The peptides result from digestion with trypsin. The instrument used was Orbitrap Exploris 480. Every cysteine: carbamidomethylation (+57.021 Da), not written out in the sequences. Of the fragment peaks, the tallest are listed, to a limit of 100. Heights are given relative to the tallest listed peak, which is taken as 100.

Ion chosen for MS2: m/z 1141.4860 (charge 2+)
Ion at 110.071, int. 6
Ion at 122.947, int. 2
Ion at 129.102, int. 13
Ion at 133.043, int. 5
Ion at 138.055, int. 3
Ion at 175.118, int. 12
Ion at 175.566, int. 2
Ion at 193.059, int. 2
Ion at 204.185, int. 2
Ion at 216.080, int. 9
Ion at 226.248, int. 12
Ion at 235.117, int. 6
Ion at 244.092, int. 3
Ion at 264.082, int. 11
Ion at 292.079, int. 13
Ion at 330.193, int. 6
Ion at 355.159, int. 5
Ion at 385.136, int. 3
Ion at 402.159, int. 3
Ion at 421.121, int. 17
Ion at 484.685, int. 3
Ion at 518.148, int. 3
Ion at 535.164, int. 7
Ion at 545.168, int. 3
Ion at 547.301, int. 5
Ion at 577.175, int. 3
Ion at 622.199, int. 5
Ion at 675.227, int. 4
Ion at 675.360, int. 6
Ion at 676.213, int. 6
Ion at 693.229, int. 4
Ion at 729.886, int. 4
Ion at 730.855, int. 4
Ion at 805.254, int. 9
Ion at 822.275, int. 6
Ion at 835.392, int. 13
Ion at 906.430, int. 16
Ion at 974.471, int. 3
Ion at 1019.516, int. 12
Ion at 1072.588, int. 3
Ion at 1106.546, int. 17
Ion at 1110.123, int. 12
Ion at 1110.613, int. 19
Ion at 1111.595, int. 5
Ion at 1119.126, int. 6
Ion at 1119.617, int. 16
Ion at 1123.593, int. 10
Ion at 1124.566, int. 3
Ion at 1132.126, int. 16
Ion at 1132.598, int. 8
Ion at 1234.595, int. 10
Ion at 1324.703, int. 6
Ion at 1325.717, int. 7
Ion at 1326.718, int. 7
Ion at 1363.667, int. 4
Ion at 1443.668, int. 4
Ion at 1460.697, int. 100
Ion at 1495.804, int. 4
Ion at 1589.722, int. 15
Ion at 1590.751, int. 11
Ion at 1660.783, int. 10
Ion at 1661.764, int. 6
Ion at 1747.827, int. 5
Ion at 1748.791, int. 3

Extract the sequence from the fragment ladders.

Converting the precursor at m/z 1141.4860 (2+) to neutral mass gives 2280.957 Da.

Starting from water plus a proton (19.018), the y series reads from the C-terminus:
y1 175.118: +156.100 = R
y(n) 547.301: +372.183 = a gap of unknown composition
y(n) 675.360: +128.059 = Q
y(n) 835.392: +160.032 = C(+57.02)
y(n) 906.430: +71.038 = A
y(n) 1019.516: +113.086 = L/I
y(n) 1106.546: +87.030 = S
y(n) 1234.595: +128.049 = Q
y(n) 1460.697: +226.102 = possibly E + P (order not shown)
y(n) 1589.722: +129.025 = E
Step from the final y ion to the whole peptide (MH+): 692.24 = a gap of unknown composition

The b ions, taken from the N-terminus, build up from a proton (1.007):
b2 292.079: +291.072 = possibly C(+57.02) + M (order not shown)
b3 421.121: +129.042 = E
b4 535.164: +114.043 = N
b5 622.199: +87.035 = S
b6 693.229: +71.030 = A
b7 822.275: +129.046 = E

Result: (291.072 Da)ENSAE(226.102 Da)QSLACQ(372.183 Da)R, incomplete where a mass is shown. L = Leu or Ile.

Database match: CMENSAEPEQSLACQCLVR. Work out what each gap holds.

291.072 = C[Carbamidomethyl]M (calculated 291.071)
226.102 = PE (calculated 226.095)
372.183 = C[Carbamidomethyl]LV (calculated 372.183)
The whole peptide comes to 2280.960 Da, against 2280.957 measured.

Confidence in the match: 0.99
Assigned peaks: y1 at 175.118, y4 at 547.301, y5 at 675.360, y6 at 835.392, y7 at 906.430, y8 at 1019.516, y9 at 1106.546, y10 at 1234.595, y11 at 1363.667, y12 at 1460.697, y12^2 at 730.855, y13 at 1589.722, y14 at 1660.783, y15 at 1747.827, b2 at 292.079, b3 at 421.121, b4 at 535.164, b5 at 622.199, b6 at 693.229, b7 at 822.275, y12-17 at 1443.668, b6-18 at 675.227, b6-17 at 676.213, b7-17 at 805.254, a1 at 133.043, a2 at 264.082, int EN at 244.092, int PEQ at 355.159, int ENSA at 402.159